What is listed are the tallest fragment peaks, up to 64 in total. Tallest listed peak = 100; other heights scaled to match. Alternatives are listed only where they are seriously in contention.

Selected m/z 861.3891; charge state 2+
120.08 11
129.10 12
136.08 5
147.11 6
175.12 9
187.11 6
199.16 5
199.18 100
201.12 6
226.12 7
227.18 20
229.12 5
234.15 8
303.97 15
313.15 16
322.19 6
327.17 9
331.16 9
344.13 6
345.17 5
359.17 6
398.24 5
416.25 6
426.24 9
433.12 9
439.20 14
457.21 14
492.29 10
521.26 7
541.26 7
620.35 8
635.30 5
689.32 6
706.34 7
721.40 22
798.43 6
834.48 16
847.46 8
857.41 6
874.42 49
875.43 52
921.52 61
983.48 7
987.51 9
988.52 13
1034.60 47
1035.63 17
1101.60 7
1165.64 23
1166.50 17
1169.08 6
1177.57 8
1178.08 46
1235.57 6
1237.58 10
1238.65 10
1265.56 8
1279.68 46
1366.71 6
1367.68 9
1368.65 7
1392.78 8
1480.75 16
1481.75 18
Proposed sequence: C(+39.99)LSLVMDDEIESEAK, probability 40%
Measured neutral mass: 1720.764 Da
Fragment ions:
129.10  y1-H2O
147.11  y1
201.12  y2-NH3
344.13  b3
439.20  b4-H2O
457.21  b4
1166.50  y10
1265.56  y11

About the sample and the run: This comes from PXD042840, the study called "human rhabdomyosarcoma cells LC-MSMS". Sample organism: Homo sapiens. The proteins had been digested by trypsin. Tandem mass spectra were obtained on Q Exactive HF by means of HCD fragmentation.